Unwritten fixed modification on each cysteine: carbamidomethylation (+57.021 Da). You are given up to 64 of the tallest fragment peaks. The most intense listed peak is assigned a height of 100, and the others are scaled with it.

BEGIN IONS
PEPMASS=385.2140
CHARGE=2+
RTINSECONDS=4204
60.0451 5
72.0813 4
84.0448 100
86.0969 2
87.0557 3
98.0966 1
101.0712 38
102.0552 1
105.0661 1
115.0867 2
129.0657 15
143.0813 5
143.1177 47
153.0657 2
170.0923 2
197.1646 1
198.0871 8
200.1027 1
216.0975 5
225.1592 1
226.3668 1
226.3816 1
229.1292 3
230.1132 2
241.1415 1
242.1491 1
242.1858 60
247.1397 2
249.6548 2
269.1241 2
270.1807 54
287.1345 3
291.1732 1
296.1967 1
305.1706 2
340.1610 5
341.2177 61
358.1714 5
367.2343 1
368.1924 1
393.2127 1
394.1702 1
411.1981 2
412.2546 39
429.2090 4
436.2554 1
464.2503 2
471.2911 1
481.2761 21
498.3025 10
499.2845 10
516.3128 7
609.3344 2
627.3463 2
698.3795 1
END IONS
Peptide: AGKDGPPK
Certainty: 65%
Observed mass: 768.413 Da
Fragment assignments: {"101.0712": "a2", "129.0657": "b2", "341.2177": "y3", "358.1714": "GKDG internal", "411.1981": "b5-H2O", "429.2090": "b5", "698.3795": "y7"}

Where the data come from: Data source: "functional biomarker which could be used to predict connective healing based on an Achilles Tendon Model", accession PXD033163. The sample is from Homo sapiens. The sample: material: Achilles tendon biopsy; clinical group: acute Achilles tendon rupture; method: C18 nanoLC, Q Exactive HF, data-dependent HCD. Digestion was done with trypsin. For these spectra the fragmentation method was HCD.